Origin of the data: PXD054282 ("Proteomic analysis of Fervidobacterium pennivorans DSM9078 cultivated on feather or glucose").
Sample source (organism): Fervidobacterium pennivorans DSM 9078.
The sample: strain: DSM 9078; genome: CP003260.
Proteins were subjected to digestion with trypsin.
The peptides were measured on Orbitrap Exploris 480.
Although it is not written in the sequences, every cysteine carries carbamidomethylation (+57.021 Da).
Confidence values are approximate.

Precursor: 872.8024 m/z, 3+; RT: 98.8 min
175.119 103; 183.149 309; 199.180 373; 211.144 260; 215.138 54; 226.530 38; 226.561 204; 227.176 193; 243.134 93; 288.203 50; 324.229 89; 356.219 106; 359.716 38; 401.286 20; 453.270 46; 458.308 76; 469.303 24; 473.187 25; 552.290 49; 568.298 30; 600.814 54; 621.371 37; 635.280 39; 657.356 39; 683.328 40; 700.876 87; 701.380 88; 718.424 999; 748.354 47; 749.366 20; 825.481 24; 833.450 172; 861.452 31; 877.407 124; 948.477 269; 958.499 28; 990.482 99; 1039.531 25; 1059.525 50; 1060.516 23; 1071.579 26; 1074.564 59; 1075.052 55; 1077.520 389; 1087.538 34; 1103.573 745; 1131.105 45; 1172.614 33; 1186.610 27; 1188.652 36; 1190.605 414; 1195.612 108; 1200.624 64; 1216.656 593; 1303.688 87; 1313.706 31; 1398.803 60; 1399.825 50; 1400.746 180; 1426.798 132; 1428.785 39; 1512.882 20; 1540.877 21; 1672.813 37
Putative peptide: LIEIAERYDIPILEDDPYGLLR (0.99)
Modified residues: none | Molecular formula: C120H190N28O37 | Explained intensity: 83% | Backbone bonds with an ion: 17 of 21 | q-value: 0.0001 | Source protein: Transcriptional regulator with HTH domain and aminotransferase domain (Ferpe_0343, H9UAE1) | Position in protein: 199-220 | Measured neutral mass: 2615.385 Da | Order not shown by the fragments: A5-R7, Y8-D9
Peak assignments:
| m/z | ion |
|---|---|
| 718.424 | y6 |
| 1103.573 | b9 |
| 1216.656 | b10 |
| 1190.605 | y10 |
| 1077.520 | y9 |
| 199.180 | a2 |
| 183.149 | internal IP-CO |
| 948.477 | y8 |
| 211.144 | internal IP |
| 227.176 | b2 |
| 1400.746 | y12 |
| 833.450 | y7 |
| 1426.798 | b12 |
| 1195.612 | y20++ |
| 356.219 | b3 |
| 175.119 | y1 |
| 243.134 | internal IE |
| 324.229 | internal IPI |
| 701.380 | y12++ 13C |
| 700.876 | y12++ |
| 1303.688 | y11 |
| 458.308 | y4 |
| 1398.803 | a12 |
| 215.138 | internal IE-CO |
| 288.203 | y2 |
| 552.290 | b9++ |
| 453.270 | internal PILE |
| 683.328 | internal PILEDD |
| 657.356 | b11++ |
| 359.716 | y6++ |
| 621.371 | y5 |
| 1313.706 | b11 |
| 568.298 | internal PILED |
| 1186.610 | y20-H2O++ |
| 473.187 | internal LEDD |
| 825.481 | b7 |
| 469.303 | b4 |
| 401.286 | y3 |